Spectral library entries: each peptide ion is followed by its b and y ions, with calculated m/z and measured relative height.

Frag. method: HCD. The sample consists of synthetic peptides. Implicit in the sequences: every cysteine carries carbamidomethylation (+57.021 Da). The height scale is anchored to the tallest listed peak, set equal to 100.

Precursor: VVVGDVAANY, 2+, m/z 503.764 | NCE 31
182.081 : 100 (y1)
199.144 : 77 (b2)
296.124 : 34 (y2)
298.213 : 11 (b3)
355.234 : 3 (b4)
367.161 : 5 (y3)
438.198 : 4 (y4)
470.261 : 33 (b5)
569.329 : 26 (b6)
640.366 : 24 (b7)
711.404 : 9 (b8)
808.384 : 5 (y8)
825.446 : 4 (b9)

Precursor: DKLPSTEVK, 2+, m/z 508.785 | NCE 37
147.113 : 10 (y1)
244.129 : 35 (b2)
246.181 : 16 (y2)
330.682 : 5 (y6++)
357.213 : 39 (b3)
375.224 : 5 (y3)
476.271 : 11 (y4)
563.304 : 11 (y5)
642.346 : 7 (b6)
660.356 : 100 (y6)
773.440 : 21 (y7)

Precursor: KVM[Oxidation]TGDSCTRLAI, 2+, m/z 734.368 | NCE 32
203.139 : 7 (y2)
228.171 : 40 (b2)
375.206 : 20 (b3)
472.324 : 13 (y4)
573.372 : 13 (y5)
576.760 : 27 (b10++)
620.787 : 13 (y11++)
633.302 : 13 (b11++)
648.302 : 27 (b6)
668.821 : 40 (b12++)
733.403 : 20 (y6)
820.435 : 100 (y7)
935.461 : 27 (y8)
992.483 : 80 (y9)
1093.531 : 100 (y10)
1240.566 : 53 (y11)
1339.634 : 20 (y12)

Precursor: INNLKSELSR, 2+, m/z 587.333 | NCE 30
175.119 : 17 (y1)
228.134 : 47 (b2)
262.151 : 6 (y2)
342.177 : 55 (b3)
360.206 : 2 (y6++)
375.235 : 14 (y3)
416.748 : 3 (y7++)
455.261 : 11 (b4)
473.769 : 72 (y8++)
504.278 : 11 (y4)
530.791 : 100 (y9++)
591.310 : 91 (y5)
670.388 : 2 (b6)
719.405 : 91 (y6)
832.489 : 30 (y7)
946.532 : 55 (y8)
1060.575 : 12 (y9)

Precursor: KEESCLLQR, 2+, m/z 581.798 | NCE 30
175.119 : 13 (y1)
258.145 : 8 (b2)
303.178 : 9 (y2)
387.187 : 6 (b3)
416.262 : 10 (y3)
529.346 : 9 (y4)
634.250 : 1 (b5)
689.376 : 14 (y5)
747.334 : 4 (b6)
776.408 : 40 (y6)
860.418 : 5 (b7)
905.451 : 85 (y7)
988.477 : 3 (b8)
1034.494 : 100 (y8)

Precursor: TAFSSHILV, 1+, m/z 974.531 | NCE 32
173.092 : 4 (b2)
320.160 : 5 (b3)
407.193 : 3 (b4)
481.313 : 13 (y4)
494.225 : 4 (b5)
568.345 : 3 (y5)
631.283 : 100 (b6)
655.377 : 2 (y6)
744.367 : 80 (b7)
802.446 : 3 (y7)
857.452 : 25 (b8)
873.483 : 1 (y8)

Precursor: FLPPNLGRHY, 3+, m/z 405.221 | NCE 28
182.081 : 2 (y1)
261.160 : 6 (b2)
319.140 : 2 (y2)
380.198 : 2 (y6++)
428.725 : 35 (y7++)
477.251 : 100 (y8++)
532.263 : 5 (y4)
645.347 : 4 (y5)
759.390 : 7 (y6)
856.442 : 16 (y7)

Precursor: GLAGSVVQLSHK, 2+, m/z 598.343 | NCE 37
147.113 : 10 (y1)
171.113 : 100 (b2)
242.150 : 21 (b3)
284.172 : 43 (y2)
299.171 : 8 (b4)
356.211 : 7 (y6++)
371.204 : 58 (y3)
386.203 : 4 (b5)
405.745 : 7 (y7++)
449.261 : 8 (y8++)
477.772 : 10 (y9++)
484.288 : 39 (y4)
513.291 : 12 (y10++)
584.340 : 3 (b7)
612.346 : 42 (y5)
711.415 : 100 (y6)
810.483 : 35 (y7)
897.515 : 25 (y8)
954.537 : 68 (y9)
1025.574 : 55 (y10)

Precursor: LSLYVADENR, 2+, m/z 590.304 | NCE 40
175.119 : 29 (y1)
201.123 : 41 (b2)
289.162 : 51 (y2)
314.207 : 8 (b3)
418.204 : 74 (y3)
477.271 : 1 (b4)
533.231 : 24 (y4)
604.269 : 95 (y5)
703.337 : 100 (y6)
866.400 : 77 (y7)
979.484 : 22 (y8)
1066.516 : 21 (y9)

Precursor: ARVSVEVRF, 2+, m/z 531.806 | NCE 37
166.086 : 18 (y1)
228.146 : 14 (b2)
321.682 : 3 (b6++)
322.187 : 4 (y2)
414.246 : 7 (b4)
421.256 : 49 (y3)
449.267 : 18 (b8++)
513.314 : 15 (b5)
550.298 : 8 (y4)
642.357 : 100 (b6)
649.367 : 10 (y5)
736.399 : 34 (y6)
741.425 : 18 (b7)
835.467 : 38 (y7)

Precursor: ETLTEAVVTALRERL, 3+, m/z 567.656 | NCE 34
231.098 : 16 (b2)
288.203 : 3 (y2)
344.182 : 2 (b3)
379.238 : 1 (y6++)
417.246 : 1 (y3)
429.761 : 5 (y7++)
479.296 : 16 (y8++)
528.830 : 23 (y9++)
564.348 : 75 (y10++)
573.347 : 1 (y4)
628.870 : 71 (y11++)
679.394 : 100 (y12++)
735.936 : 37 (y13++)
786.459 : 4 (y14++)